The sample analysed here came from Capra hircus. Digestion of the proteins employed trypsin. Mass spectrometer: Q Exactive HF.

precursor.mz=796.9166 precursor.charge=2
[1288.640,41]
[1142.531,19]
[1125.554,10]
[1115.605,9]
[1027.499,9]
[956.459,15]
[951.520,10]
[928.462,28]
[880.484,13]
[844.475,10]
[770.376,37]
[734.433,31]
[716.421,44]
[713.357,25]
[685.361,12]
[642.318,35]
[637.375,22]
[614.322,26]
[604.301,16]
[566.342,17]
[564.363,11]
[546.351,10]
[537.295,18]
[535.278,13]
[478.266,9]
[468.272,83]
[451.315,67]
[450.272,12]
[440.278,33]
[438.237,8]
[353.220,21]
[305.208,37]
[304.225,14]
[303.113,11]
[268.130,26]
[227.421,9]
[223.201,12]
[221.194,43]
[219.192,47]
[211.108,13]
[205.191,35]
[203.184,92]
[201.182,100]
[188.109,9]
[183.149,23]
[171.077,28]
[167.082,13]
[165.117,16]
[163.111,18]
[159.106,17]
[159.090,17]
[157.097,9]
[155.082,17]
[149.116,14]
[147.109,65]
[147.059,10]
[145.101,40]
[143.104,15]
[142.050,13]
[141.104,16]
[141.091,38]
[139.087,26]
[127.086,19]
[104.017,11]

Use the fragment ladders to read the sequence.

A precursor at m/z 796.9166 with charge 2+ means a neutral mass of 1591.819 Da.

From the C-terminus, the y series, with water plus one proton (19.018) as its origin:
y1 451.315: +432.297 = K(+304.21)
y2 566.342: +115.027 = D
y3 637.375: +71.033 = A
y5 880.484: +243.109 = tentatively G + W, order unknown
y6 951.520: +71.036 = A
y(n) 1125.554: +174.034 = an unassigned stretch
Last y ion to whole peptide (MH+): 467.27 = Y with the terminal +304.21

b ladder as read from the N-terminus, with a proton (1.007) as the base:
b1 468.272: +467.265 = Y with the terminal +304.21
b(n) 642.318: +174.046 = perhaps S + S
b(n) 713.357: +71.039 = A
b(n) 770.376: +57.019 = G
b(n) 956.459: +186.083 = W
b(n) 1027.499: +71.040 = A
b(n) 1142.531: +115.032 = D
Interval from the last b ion to the full peptide (MH+ less H2O): 432.28 = K(+304.21)

From these steps alone: [iTRAQ8plex]-Y<174.046>AGWADK[iTRAQ8plex].

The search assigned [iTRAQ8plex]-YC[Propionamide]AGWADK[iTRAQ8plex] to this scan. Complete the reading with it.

C[Propionamide] accounts for the 174.046 gap (calc. 174.046).
The whole peptide comes to 1591.828 Da, against 1591.819 measured.

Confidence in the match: probable, 90%
Peak identities: 159.090 is imm. W | 303.113 is internal-C[Propionamide]AG | 305.208 is cleaved tag | 440.278 is a1 | 451.315 is y1 | 468.272 is b1 | 566.342 is y2 | 614.322 is a2 | 637.375 is y3 | 642.318 is b2 | 685.361 is a3 | 713.357 is b3 | 770.376 is b4 | 880.484 is y5 | 928.462 is a5 | 951.520 is y6 | 956.459 is b5 | 1027.499 is b6 | 1125.554 is y7 | 1142.531 is b7